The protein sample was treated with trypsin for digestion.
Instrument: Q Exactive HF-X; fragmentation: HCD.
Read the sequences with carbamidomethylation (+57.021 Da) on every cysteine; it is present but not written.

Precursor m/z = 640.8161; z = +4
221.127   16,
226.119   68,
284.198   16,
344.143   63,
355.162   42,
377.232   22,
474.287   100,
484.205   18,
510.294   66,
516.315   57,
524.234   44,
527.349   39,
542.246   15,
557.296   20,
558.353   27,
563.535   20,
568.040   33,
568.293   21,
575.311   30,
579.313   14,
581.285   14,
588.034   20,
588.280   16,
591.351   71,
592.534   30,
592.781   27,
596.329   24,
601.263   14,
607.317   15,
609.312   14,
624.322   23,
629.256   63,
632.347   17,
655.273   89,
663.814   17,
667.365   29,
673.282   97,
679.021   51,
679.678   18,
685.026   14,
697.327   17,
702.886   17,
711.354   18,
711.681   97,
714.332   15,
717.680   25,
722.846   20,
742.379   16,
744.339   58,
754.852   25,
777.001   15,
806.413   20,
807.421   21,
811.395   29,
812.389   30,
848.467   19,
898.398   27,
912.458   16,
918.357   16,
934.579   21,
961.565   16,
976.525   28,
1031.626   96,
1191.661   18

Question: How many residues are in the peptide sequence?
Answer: Length: 22 residues.

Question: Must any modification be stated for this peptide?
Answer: Yes. The peptide carries the following: a heavy SILAC label on R1, phosphorylation on T2 and a SILAC label on K22.

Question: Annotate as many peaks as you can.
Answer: y4 (474.287) | b5 (673.282) | y9 (1031.626) | b5-H2O (655.273) | b2 (344.143) | y9^2+ (516.315) | b4-H2O (524.234) | int. PQE (355.162) | b5-H3PO4 (575.311) | y12^2+ (667.365) | b7 (898.398) | y10^2+ (596.329) | y3 (377.232) | y8 (934.579) | y10 (1191.661) | int. PQEE (484.205) | y13^2+ (702.886) | b4 (542.246)

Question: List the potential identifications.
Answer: R[Label:13C(6)]T[Phospho]PTMPQEEAAACPPHILPPEK[Label:2H(4)]
Reliability: 99%
Alternatives: none close

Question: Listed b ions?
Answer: b2, b4, b5 and b7.

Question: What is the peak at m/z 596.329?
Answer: The peak at m/z 596.329 is the ion y10^2+, which here means the last 10 residues (CPPHILPPEK), charge 2+.